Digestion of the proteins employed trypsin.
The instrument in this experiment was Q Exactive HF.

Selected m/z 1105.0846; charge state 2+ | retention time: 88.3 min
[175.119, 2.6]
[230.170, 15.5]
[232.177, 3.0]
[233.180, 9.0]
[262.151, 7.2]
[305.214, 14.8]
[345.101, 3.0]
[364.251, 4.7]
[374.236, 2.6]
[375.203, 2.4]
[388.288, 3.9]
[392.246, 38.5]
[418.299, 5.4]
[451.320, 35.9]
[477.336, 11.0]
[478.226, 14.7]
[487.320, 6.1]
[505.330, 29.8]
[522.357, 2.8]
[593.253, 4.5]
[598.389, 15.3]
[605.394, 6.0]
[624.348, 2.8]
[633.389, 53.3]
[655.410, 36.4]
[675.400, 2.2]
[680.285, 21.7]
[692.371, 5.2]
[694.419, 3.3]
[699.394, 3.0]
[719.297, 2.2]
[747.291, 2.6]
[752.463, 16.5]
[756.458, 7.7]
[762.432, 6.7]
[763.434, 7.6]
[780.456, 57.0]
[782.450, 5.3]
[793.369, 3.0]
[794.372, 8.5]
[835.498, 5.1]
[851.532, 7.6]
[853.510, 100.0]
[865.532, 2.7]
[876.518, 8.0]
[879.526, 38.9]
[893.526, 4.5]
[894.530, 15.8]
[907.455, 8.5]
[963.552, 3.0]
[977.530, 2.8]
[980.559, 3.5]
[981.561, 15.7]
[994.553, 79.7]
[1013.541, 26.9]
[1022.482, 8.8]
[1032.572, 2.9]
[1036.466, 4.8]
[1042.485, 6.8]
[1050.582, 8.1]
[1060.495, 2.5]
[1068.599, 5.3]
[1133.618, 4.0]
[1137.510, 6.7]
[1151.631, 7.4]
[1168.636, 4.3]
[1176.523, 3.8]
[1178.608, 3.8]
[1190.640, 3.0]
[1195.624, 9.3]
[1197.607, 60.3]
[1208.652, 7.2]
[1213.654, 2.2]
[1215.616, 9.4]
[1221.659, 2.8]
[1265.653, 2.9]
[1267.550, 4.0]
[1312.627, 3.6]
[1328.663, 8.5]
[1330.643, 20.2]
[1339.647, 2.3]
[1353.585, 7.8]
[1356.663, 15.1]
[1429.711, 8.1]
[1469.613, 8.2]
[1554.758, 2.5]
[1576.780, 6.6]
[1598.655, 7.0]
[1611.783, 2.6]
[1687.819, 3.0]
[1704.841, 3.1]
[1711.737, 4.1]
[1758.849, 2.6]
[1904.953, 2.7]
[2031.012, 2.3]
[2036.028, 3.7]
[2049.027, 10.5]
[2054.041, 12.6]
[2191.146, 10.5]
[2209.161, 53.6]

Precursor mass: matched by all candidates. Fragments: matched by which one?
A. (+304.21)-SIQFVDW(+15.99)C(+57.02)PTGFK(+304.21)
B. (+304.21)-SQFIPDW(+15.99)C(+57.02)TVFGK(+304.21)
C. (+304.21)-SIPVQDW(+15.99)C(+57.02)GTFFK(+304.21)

(A)
Series b and y, matched ions: 21 for A, 7 for B and 8 for C.

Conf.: very likely, 90%
Fragment assignments:
cleaved tag: 305.214
a1: 364.251
internal-QFV: 375.203
b1: 392.246
y1: 451.320
a2: 477.336
b2-H2O: 487.320
b2: 505.330
y2: 598.389
a3: 605.394
b3: 633.389
y3: 655.410
a4: 752.463
y4: 756.458
b4-NH3: 763.434
b4: 780.456
y5-H2O: 835.498
a5: 851.532
y5: 853.510
b5: 879.526
b6-NH3: 977.530
b6: 994.553
y6: 1013.541
b7-H2O: 1178.608
y7-H2O: 1197.607
y7: 1215.616
y8-H2O: 1312.627
a8: 1328.663
y8: 1330.643
b8: 1356.663
y9: 1429.711
b10: 1554.758
y10: 1576.780
b11: 1611.783
y11-NH3: 1687.819
y11: 1704.841
b12: 1758.849
precursor: 2209.161